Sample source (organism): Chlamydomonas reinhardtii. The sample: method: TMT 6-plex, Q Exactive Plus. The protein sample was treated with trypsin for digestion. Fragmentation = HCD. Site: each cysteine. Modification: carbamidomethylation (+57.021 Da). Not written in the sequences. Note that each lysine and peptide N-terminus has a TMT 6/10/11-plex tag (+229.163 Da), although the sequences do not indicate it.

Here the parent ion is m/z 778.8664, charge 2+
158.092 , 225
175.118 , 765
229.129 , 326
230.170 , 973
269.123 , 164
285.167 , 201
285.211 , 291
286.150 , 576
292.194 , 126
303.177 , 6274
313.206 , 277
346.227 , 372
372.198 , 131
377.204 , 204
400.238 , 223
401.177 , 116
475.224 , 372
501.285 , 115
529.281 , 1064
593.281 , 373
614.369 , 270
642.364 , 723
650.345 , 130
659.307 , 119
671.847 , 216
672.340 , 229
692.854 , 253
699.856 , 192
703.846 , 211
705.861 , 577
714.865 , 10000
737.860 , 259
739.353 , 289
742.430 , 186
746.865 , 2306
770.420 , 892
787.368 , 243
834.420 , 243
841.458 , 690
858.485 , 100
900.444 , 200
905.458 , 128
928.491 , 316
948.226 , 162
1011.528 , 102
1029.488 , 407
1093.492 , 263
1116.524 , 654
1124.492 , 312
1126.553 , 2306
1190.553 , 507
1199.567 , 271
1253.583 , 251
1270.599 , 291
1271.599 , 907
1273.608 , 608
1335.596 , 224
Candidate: M[Oxidation]SEIQASM[Oxidation]DQR (99%)
Mass error: +0.6 ppm
Backbone bonds with an ion: 7 of 10
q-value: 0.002
Taxon: Chlamydomonas reinhardtii
Neutral mass: 1555.718 Da
Fragment matches:
158.092 , 225 "y_1-NH3+"
175.118 , 765 "y_1+"
229.129 , 326 "unknown"
230.170 , 973 "tag ion"
269.123 , 164 "unknown"
285.167 , 201 "y_2-H2O+"
285.211 , 291 "unknown"
286.150 , 576 "y_2-NH3+"
292.194 , 126 "unknown"
303.177 , 6274 "y_2+"
313.206 , 277 "unknown"
346.227 , 372 "unknown"
372.198 , 131 "unknown"
377.204 , 204 "b_1+"
400.238 , 223 "b_2-CH4SO+"
401.177 , 116 "y_3-NH3+"
475.224 , 372 "unknown"
501.285 , 115 "unknown"
529.281 , 1064 "b_3-CH4SO+"
593.281 , 373 "b_3+"
614.369 , 270 "unknown"
642.364 , 723 "b_4-CH4SO+"
650.345 , 130 "unknown"
659.307 , 119 "y_6-CH4SO+"
671.847 , 216 "unknown"
672.340 , 229 "unknown"
692.854 , 253 "unknown"
699.856 , 192 "unknown"
703.846 , 211 "unknown"
705.861 , 577 "unknown"
714.865 , 10000 "unknown"
737.860 , 259 "unknown"
739.353 , 289 "unknown"
742.430 , 186 "unknown"
746.865 , 2306 "precursor-CH4SO++"
770.420 , 892 "b_5-CH4SO+"
787.368 , 243 "y_7-CH4SO+"
834.420 , 243 "b_5+"
841.458 , 690 "b_6-CH4SO+"
858.485 , 100 "unknown"
900.444 , 200 "y_8-CH4SO+"
905.458 , 128 "b_6+"
928.491 , 316 "b_7-CH4SO+"
948.226 , 162 "unknown"
1011.528 , 102 "unknown"
1029.488 , 407 "y_9-CH4SO+"
1093.492 , 263 "y_9+"
1116.524 , 654 "y_10-CH4SO+"
1124.492 , 312 "unknown"
1126.553 , 2306 "unknown"
1190.553 , 507 "b_9-CH4SO+"
1199.567 , 271 "unknown"
1253.583 , 251 "unknown"
1270.599 , 291 "unknown"
1271.599 , 907 "unknown"
1273.608 , 608 "unknown"
1335.596 , 224 "unknown"